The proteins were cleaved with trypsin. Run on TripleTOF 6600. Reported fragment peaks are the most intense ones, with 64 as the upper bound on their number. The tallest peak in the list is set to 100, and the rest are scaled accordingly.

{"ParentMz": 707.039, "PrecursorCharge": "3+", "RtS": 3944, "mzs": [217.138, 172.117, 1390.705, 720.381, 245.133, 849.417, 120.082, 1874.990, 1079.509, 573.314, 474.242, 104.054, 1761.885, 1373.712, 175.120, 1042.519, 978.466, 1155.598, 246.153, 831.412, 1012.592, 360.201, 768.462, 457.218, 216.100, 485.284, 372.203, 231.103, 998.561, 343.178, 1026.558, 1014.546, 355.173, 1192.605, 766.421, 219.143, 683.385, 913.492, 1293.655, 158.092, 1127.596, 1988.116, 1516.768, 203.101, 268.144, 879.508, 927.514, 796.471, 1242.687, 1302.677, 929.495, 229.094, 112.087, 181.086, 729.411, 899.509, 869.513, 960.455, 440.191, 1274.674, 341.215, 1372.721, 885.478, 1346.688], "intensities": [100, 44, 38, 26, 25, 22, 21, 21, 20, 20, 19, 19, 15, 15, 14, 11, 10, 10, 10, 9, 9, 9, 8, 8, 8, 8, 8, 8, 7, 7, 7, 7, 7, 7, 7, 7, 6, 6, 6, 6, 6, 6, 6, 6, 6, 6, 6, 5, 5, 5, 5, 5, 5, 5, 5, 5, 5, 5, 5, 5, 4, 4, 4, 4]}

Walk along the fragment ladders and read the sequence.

Neutral precursor mass: 2118.095 Da, from m/z 707.039 at charge 3+.

y series (read from the C-terminus; start 19.018, water plus a proton):
y1 175.120: +156.102 = R
y2 246.153: +71.033 = A
y3 360.201: +114.048 = N
y4 474.242: +114.041 = N
y6 720.381: +246.139 = possibly F + V
y7 849.417: +129.036 = E
y8 978.466: +129.049 = E
y9 1079.509: +101.043 = T
y10 1192.605: +113.096 = L/I
y11 1293.655: +101.050 = T
y12 1390.705: +97.050 = P
y? 1761.885: +371.180 = a gap, not read here
Taking the last y ion from MH+ leaves 357.22 = a gap, not read here

b ladder, starting at 1.007 for a proton, read from the N-terminus:
b2 245.133: +244.126 = possibly F + P, or L/I + M
b? 573.314: +328.181 = a gap, not read here
b? 729.411: +156.097 = R
b? 927.514: +198.103 = possibly P + T

Joining the ladders at b 245.133 and y 1761.885: 113.09 = L/I
Joining the ladders at b 573.314 and y 1761.885: 215.09 = possibly N + T, or Q + S

Together the steps give [244.126 Da]L[215.09 Da]RPTLTEE[246.139 Da]NNAR, with each open stretch written as its mass. L is written for L/I.

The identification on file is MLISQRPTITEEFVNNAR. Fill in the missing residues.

The gap of 244.126 is ML, calculated 244.125.
The gap of 215.09 is SQ, calculated 215.091.
The gap of 246.139 is FV, calculated 246.137.
Whole peptide: calculated 2118.089 Da, measured 2118.095.

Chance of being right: 0.99
Fragment annotation: 104.054 immonium M, 112.087 immonium R-17, 120.082 immonium F, 158.092 y1-17, 175.120 y1, 216.100 internal SQ, 217.138 a2, 229.094 internal NN, 245.133 b2, 246.153 y2, 343.178 y3-17, 360.201 y3, 372.203 internal SQR, 457.218 y4-17, 474.242 y4, 485.284 internal ISQR, 573.314 b5, 720.381 y6, 729.411 b6, 831.412 y7-18, 849.417 y7, 927.514 b8, 960.455 y8-18, 978.466 y8, 1079.509 y9, 1192.605 y10, 1293.655 y11, 1390.705 y12, 1761.885 y15, 1874.990 y16